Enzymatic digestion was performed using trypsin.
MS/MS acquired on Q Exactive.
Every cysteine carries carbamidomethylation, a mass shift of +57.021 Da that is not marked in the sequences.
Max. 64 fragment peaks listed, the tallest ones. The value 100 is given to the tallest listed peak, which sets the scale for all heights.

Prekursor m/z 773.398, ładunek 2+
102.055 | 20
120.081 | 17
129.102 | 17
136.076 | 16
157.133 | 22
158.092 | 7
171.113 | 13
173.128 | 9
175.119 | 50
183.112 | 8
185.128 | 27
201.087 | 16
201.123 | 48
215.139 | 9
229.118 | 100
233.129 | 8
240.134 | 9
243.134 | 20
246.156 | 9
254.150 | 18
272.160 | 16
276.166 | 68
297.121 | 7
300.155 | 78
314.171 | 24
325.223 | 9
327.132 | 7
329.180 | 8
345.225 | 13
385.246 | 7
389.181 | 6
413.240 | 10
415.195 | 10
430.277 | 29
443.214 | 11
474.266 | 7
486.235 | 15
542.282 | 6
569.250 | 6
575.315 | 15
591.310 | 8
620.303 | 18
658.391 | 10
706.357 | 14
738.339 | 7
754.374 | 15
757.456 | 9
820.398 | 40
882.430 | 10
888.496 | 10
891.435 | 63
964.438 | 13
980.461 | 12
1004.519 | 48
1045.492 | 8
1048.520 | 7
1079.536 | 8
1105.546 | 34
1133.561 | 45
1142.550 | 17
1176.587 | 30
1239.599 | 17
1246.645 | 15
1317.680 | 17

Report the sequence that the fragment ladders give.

The precursor has m/z 773.398 and charge 2+, which gives a neutral mass of 1544.781 Da.

y series, reading in from the C-terminus, initial value water plus a proton (19.018):
y1 175.119: +156.101 = R
y2 246.156: +71.037 = A
y3 345.225: +99.069 = V
y4 474.266: +129.041 = E
y5 575.315: +101.049 = T
y6 706.357: +131.042 = M
y7 820.398: +114.041 = N
y8 891.435: +71.037 = A
y9 1004.519: +113.084 = L/I
y10 1133.561: +129.042 = E
y11 1246.645: +113.084 = L/I
y12 1317.680: +71.035 = A
MH+ exceeds the last y ion by 228.11, corresponding to maybe D + L/I, or E + V, or M + P; order not shown

We read the b series from the N-terminus, starting from a proton (1.007):
b2 229.118: +228.111 = maybe D + L/I, or E + V, or M + P; order not shown
b3 300.155: +71.037 = A
b4 413.240: +113.085 = L/I
b5 542.282: +129.042 = E

These steps get as far as [228.111]ALELANMTEVAR, leaving the gaps open. L is written for L/I.

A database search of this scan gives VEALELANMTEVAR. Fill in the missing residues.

VE accounts for the 228.111 gap (calc. 228.111).
Peptide mass: 1544.787 Da (calculated).

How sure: 0.99
Peak identities: 102.055 imm E; 157.133 internal-AL-CO; 158.092 y1-NH3; 171.113 internal-VA; 175.119 y1; 185.128 internal-AL; 201.087 internal-EA; 201.123 a2; 215.139 internal-LE-CO; 229.118 b2; 243.134 internal-LE; 246.156 y2; 272.160 a3; 300.155 b3; 314.171 internal-EAL; 345.225 y3; 385.246 a4; 413.240 b4; 443.214 internal-EALE; 474.266 y4; 542.282 b5; 575.315 y5; 706.357 y6; 820.398 y7; 891.435 y8; 1004.519 y9; 1133.561 y10; 1246.645 y11; 1317.680 y12
Likely co-fragmented peptide: DKPAPDNLEVPPYQYLSDTR (3+, m/z 773.38): 276.166 y2; 591.310 y5; 738.339 b7; 754.374 y6; 882.430 y7; 980.461 b9; 1045.492 y8; 1079.536 b10; 1142.550 y9; 1176.587 b11; 1239.599 y10